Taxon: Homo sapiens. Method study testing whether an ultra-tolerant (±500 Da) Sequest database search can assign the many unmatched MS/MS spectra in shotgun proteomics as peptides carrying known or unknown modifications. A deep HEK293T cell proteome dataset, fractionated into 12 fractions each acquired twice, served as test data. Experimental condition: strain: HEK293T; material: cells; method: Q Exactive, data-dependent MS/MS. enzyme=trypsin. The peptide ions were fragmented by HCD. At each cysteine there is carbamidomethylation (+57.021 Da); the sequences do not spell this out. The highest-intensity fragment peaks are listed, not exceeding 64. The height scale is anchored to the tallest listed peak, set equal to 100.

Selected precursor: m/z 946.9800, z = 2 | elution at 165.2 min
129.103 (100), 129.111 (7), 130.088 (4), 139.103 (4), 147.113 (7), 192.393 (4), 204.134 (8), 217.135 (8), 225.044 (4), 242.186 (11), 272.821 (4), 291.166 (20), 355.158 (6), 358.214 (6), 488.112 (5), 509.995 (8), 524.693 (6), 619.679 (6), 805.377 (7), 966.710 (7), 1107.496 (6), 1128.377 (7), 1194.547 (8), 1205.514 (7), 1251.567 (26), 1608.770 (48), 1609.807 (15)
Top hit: (+43.01)-LKPFLGSSDCVNQISGK
Certainty: 0.90
Molecular formula: C81H133N23O27S; Calculated monoisotopic mass: 1891.9462 Da; Error: -0.4 ppm; Share of listed intensity explained: 65%; Backbone bonds with an ion: 6 of 16; Source protein: Oxysterol-binding protein-related protein 8 (OSBPL8, Q9BZF1); Taxon: Homo sapiens; Residues whose order the peaks leave open: L1-K2, P3-L5, S7-I14
Peak assignments: 147.11 (y1+), 204.13 (y2+), 291.17 (y3+), 1194.55 (y11+), 1251.57 (y12+), 1608.77 (y15+), 130.09 (y1-NH3+), 129.10 (a1+), 358.21 (int PFL)